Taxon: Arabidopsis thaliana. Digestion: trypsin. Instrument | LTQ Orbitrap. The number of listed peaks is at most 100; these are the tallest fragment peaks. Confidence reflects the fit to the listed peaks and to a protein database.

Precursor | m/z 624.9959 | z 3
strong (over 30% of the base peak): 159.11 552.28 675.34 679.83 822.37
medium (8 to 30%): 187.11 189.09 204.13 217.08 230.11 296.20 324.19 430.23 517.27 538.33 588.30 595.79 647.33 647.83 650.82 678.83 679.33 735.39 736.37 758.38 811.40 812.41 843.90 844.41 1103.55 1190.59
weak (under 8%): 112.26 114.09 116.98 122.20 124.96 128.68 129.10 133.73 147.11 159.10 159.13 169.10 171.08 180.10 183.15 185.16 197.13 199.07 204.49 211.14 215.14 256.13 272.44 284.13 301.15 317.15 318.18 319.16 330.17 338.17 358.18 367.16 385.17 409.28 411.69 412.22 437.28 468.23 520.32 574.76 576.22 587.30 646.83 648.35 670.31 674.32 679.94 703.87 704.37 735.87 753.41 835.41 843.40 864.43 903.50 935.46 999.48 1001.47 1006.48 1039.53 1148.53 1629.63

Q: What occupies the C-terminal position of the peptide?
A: That is lysine (K).

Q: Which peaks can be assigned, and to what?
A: 147.11: y1 +K, 430.23: y4 +PGQ[+0.9840], 517.27: y5 +S, 588.30: y6 +A, 675.34: y7 +S, 338.17: y7^2+, 822.37: y8 +M[+15.9949], 411.69: y8^2+, 935.46: y9 +I, 468.23: y9^2+, 1103.55: y11 +PA, 552.28: y11^2+, 1190.59: y12 +S, 595.79: y12^2+, 129.10: y1-H2O, 412.22: y4-H2O, 650.82: y13-H2O^2+, 758.38: y15-NH3^2+, 324.19: b3-NH3, 437.28: b4-NH3, 538.33: b5-NH3, 753.41: b7-NH3, 256.13: int SPA, 284.13: int PGQ[+0.9840], 317.15: int TQS

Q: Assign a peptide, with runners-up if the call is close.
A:
1) QIVLTQSPAIM[+15.9949]SASPGQ[+0.9840]K (0.95)

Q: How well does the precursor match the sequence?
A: Referenced to the computed m/z of 624.9960, the error is -0.2 ppm.

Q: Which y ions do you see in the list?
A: y1, y4, y5, y6, y7, y8, y9, y11 and y12.

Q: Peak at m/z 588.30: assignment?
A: Peak m/z 588.30 -> y6: the last 6 residues (ASPGQK), charge 1+.

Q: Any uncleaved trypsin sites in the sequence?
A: No, none.